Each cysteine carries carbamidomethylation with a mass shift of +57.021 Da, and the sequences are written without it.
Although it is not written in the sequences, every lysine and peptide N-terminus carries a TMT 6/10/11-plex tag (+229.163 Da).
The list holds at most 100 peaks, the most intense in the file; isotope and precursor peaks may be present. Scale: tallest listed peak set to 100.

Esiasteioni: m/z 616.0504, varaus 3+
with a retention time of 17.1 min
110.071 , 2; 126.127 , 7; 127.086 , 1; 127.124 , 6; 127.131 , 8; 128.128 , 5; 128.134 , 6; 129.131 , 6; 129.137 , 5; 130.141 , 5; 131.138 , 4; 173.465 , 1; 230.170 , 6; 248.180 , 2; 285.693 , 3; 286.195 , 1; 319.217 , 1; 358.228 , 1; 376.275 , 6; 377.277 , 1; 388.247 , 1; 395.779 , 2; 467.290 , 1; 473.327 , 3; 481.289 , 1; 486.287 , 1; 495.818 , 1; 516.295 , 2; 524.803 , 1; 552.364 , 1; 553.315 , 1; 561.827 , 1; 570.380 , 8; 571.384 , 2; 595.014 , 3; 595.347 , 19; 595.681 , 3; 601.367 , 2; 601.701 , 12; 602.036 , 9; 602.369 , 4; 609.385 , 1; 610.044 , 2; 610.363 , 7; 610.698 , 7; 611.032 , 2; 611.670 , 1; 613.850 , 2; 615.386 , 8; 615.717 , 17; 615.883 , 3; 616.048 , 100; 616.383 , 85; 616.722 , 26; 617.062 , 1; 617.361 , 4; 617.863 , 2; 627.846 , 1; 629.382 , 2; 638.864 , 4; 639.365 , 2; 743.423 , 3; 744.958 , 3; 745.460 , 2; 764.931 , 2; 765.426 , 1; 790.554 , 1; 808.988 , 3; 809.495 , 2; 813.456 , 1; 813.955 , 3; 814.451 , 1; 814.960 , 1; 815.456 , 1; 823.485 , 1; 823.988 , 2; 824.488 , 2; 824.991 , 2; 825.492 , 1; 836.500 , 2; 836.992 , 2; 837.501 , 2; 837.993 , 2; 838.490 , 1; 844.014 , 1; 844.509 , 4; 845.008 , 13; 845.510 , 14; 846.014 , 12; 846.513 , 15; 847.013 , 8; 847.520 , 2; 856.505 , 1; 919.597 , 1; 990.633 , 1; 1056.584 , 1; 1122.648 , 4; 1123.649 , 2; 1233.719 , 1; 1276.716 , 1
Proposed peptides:
1. QSAINIAEGKK	99%
Molecular formula: C73[13C]12H147N18[15N]3O23; Calculated monoisotopic mass: 1845.1292 Da; Mass error: +0.1 ppm; Cleavages seen: 8 of 10; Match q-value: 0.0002; Organism: Chaetomium thermophilum; Order not fixed by the main ion series: S2-A3, G9-K10
Fragment ions:
mz,ion
616.048,precursor+++
616.383,precursor+++ iso1
616.722,precursor+++ iso2
127.131,tag reporter
126.127,tag reporter
376.275,y1
230.170,cleaved tag
127.124,tag reporter
129.131,tag reporter
128.134,tag reporter
128.128,tag reporter
130.141,tag reporter
129.137,tag reporter
131.138,tag reporter
744.958,y10++
743.423,b5
745.460,y10++ iso1
395.779,y3++
629.382,b4
516.295,b3
610.044,precursor-H2O+++
990.633,y5
358.228,b1
609.385,y7++
790.554,y3
919.597,y4
495.818,y5++
552.364,y6++
856.505,b6
377.277,y1 iso1
1056.584,b8

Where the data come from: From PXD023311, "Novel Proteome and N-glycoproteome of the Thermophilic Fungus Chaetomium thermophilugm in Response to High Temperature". Taxonomy: Thermochaetoides thermophila. The protease here was trypsin. Instrument: Q Exactive Plus (fragmentation by HCD).